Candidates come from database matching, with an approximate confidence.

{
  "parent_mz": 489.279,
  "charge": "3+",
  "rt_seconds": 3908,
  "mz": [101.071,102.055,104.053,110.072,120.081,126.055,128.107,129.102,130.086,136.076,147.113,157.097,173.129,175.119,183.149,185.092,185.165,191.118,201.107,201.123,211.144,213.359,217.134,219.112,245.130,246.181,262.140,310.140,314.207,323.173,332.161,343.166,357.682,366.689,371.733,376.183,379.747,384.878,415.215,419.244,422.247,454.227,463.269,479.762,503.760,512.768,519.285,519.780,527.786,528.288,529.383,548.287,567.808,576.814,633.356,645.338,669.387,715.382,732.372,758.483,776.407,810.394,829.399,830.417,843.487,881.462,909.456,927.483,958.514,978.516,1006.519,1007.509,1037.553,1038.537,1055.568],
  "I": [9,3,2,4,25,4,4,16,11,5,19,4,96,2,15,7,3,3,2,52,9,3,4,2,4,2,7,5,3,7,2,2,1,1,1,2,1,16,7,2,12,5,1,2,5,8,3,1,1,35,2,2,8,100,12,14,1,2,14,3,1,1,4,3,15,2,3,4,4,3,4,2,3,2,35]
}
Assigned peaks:
147.113 y1 +K
246.181 y2 +V
843.487 y8
422.247 y8++
958.514 y9 +D
479.762 y9++
1055.568 y10 +P
528.288 y10++
576.814 y11++ +P
384.878 y11+++
633.356 y12++ +L
201.123 b2 +TV
314.207 b3 +L
129.102 y1-H2O
130.086 y1-NH3
332.161 y3-NH3
1037.553 y10-H2O
1038.537 y10-NH3
519.285 y10-H2O++
519.780 y10-NH3++
567.808 y11-H2O++
173.129 a2
183.149 int(LP-CO)
211.144 int(LP)
310.140 int(PPD)
Likeliest peptide: TVLPPDGPRLACVK
Confidence: 0.99
Elemental formula: C65H112N18O18S; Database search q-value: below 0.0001; Measured neutral mass: 1464.815 Da

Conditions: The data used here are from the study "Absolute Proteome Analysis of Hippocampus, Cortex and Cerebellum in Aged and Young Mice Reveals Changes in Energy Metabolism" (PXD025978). The sample originates from Mus musculus. Conditions of this sample: strain: C57BL/10J; extract: SDS lysate, MED FASP LysC and trypsin digest. Protein cleavage by trypsin. Fragmentation by HCD; spectra measured on Q Exactive HF.